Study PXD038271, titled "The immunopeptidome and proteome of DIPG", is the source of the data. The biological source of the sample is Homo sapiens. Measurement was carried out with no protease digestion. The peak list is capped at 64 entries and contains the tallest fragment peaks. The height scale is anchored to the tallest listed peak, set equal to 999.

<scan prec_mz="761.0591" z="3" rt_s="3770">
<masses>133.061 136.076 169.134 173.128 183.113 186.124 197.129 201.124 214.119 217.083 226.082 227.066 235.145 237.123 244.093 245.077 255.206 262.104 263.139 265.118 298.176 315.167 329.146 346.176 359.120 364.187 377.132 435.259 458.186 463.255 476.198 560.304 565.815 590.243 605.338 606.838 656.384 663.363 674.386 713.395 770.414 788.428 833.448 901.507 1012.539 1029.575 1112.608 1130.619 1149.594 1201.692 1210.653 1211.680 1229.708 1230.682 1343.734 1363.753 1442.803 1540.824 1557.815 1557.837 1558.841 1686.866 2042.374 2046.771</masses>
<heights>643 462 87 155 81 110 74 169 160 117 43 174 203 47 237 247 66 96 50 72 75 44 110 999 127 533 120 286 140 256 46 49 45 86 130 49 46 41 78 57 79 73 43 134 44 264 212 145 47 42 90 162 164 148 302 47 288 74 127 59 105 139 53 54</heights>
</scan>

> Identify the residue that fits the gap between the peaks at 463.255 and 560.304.
A residue mass of 97.053, that of proline (P), matches the observed gap of 97.049.

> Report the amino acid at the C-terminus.
N (asparagine).

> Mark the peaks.
y1 = 133.06 | Imm-Y = 136.08 | int(VP-CO) = 169.13 | a2 = 173.13 | b2-H2O = 183.11 | int(VN-CO) = 186.12 | int(VP) = 197.13 | b2 = 201.12 | int(VN) = 214.12 | int(YV-CO) = 235.15 | int(TY-CO) = 237.12 | y2-H2O = 244.09 | y2-NH3 = 245.08 | y2 = 262.10 | int(YV) = 263.14 | int(TY) = 265.12 | int(PVT) = 298.18 | int(TVN) = 315.17 | int(NVD) = 329.15 | b3-H2O = 346.18 | y3-H2O = 359.12 | b3 = 364.19 | y3 = 377.13 | a4 = 435.26 | y4-H2O = 458.19 | b4 = 463.26 | y4 = 476.20 | b5 = 560.30 | y5 = 590.24 | int(PVTTFK) = 674.39 | b14-NH3²⁺ = 788.43 | b12 = 1363.75

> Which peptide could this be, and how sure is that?
VTYVPVTTFKNLQTVNVDEN
Est. probability: 99%

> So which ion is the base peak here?
That's b3-H2O at m/z 346.176, in other words the first 3 residues (VTY), charge 1+ after loss of water.

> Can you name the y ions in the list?
y1, y2, y3, y4 and y5.